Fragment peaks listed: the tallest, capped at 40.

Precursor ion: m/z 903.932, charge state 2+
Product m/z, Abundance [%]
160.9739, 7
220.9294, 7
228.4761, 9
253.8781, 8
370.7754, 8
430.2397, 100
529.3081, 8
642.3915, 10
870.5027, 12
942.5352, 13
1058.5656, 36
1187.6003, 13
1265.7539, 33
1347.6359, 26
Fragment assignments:
| m/z | ion |
|---|---|
| 430.2397 | y4 |
| 529.3081 | y5 |
| 642.3915 | y6 |
| 870.5027 | y8 |
| 1058.5656 | y10 |
| 1187.6003 | y11 |
| 1347.6359 | y12 |
Candidate peptides:
* TGLGMC(cam)EGMLDLVPSAR, probability 0.90
Modifications: carbamidomethylation on C6 | Chemical formula: C74H127N21O25S3 | Theoretical neutral mass: 1805.8474 Da | Backbone bonds with an ion: 7 of 16 | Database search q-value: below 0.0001 | Protein match: Uracil phosphoribosyltransferase (upp, B8GYP3) | Residues: 80-96 | Neutral mass: 1805.849 Da | Order taken from the database: T1-M5, G8-M9, L10-D11, P14-R17

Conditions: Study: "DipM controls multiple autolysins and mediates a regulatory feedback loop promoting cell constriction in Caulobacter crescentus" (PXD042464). Sample from Caulobacter vibrioides. Experimental condition: strain: NA1000 derivative; material: cells; extract: anti-FLAG co-immunoprecipitation after formaldehyde crosslinking. Enzyme: trypsin. Mass spectrometer: Q Exactive Plus. Fragmentation method: HCD.